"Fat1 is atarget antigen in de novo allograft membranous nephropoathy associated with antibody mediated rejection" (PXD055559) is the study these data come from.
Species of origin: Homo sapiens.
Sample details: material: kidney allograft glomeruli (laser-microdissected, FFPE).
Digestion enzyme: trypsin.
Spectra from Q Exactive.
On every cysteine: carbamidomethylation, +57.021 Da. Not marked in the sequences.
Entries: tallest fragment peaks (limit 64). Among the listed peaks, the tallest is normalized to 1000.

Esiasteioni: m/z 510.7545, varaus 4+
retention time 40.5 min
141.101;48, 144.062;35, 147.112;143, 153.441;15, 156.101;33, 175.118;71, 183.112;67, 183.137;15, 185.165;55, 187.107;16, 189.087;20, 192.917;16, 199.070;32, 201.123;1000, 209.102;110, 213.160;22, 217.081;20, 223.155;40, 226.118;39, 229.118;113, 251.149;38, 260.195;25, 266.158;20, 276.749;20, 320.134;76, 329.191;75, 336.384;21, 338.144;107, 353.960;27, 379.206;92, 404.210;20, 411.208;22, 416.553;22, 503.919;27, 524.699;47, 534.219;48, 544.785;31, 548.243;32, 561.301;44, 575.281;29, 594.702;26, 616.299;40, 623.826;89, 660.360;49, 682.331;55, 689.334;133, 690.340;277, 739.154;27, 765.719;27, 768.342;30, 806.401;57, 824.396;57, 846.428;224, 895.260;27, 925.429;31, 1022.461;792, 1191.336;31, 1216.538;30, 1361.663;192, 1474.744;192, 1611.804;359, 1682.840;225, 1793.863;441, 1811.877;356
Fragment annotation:
ion	m/z
y1	147.112
y2	260.195
y7	846.428
y9 2+	544.785
y11 2+	623.826
y12	1361.663
y13	1474.744
y14	1611.804
y14 2+	806.401
y15	1682.840
y16	1811.877
b2	229.118
y16-H2O	1793.863
b5-H2O	548.243
a2	201.123
internal AH	209.102
internal HI-CO	223.155
internal HI	251.149
internal EAH-H2O	320.134
internal EAH	338.144
Putative peptide: DLEAHIDSANKN[+0.9840]RDEAIK
How sure: 85%
Could also be: -
Mods: deamidation on N12; Precursor error: -1.5 ppm; Matched intensity: 59%; Bonds covered: 10 of 17; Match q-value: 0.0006; Protein's organism: Homo sapiens; Neutral mass: 2038.989 Da; Order not shown by the fragments: D1-L2, S8-A9, N10-K11, N12-A16